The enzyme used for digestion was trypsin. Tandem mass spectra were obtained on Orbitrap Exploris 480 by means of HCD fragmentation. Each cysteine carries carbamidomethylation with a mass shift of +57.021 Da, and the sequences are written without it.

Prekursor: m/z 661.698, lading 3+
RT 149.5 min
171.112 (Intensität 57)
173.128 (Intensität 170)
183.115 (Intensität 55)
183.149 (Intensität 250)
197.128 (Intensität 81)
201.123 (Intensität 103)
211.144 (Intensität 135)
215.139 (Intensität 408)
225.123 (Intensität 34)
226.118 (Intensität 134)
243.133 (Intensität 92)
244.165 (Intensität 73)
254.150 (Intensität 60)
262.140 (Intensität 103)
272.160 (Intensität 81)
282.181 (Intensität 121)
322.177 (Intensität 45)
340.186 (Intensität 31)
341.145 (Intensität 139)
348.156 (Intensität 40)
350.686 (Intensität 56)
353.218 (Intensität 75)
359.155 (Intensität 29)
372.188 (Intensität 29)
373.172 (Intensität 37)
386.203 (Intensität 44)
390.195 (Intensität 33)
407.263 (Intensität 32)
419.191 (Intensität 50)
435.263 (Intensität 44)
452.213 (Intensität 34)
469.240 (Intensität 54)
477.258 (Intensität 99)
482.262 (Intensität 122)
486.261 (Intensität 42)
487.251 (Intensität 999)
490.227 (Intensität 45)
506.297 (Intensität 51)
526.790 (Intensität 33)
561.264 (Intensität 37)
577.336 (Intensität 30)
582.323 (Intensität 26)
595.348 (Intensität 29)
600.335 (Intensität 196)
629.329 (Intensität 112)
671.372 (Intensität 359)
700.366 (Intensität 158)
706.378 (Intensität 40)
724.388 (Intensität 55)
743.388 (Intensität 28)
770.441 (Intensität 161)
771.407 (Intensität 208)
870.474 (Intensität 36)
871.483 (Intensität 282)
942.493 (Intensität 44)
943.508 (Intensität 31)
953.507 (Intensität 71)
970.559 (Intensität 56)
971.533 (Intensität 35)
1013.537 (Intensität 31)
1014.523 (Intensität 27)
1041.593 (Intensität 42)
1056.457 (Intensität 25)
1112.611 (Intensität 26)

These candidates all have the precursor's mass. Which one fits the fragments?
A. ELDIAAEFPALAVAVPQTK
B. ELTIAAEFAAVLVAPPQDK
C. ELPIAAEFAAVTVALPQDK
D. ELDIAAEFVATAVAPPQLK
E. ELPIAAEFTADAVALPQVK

Answer: C
Matching the b and y ions to the spectrum gives 1 for A, 4 for B, 15 for C, 1 for D and 6 for E.

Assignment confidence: confident, 99%
Peak identities: y2 at 262.140; y3 at 390.195; y4 at 487.251; y5 at 600.335; y6 at 671.372; y7 at 770.441; y8 at 871.483; y9 at 970.559; y10 at 1041.593; b2 at 243.133; b3 at 340.186; b6 at 595.348; b7 at 724.388; b9 at 942.493; b10 at 1013.537; y3-H2O at 372.188; y3-NH3 at 373.172; y4-H2O at 469.240; y5-H2O at 582.323; b2-H2O at 225.123; b3-H2O at 322.177; b4-H2O at 435.263; b5-H2O at 506.297; b6-H2O at 577.336; b7-H2O at 706.378; a2 at 215.139; internal AV at 171.112; internal VT-CO at 173.128; internal VT-H2O at 183.115; internal LP-CO at 183.149; internal VT at 201.123; internal LP at 211.144; internal PQ at 226.118; internal AVT-H2O at 254.150; internal AVT at 272.160; internal PIA at 282.181; internal PQD at 341.145; internal AEF at 348.156; internal PIAA at 353.218; internal AAEF at 419.191; internal PIAAE at 482.262; internal PIAAEF at 629.329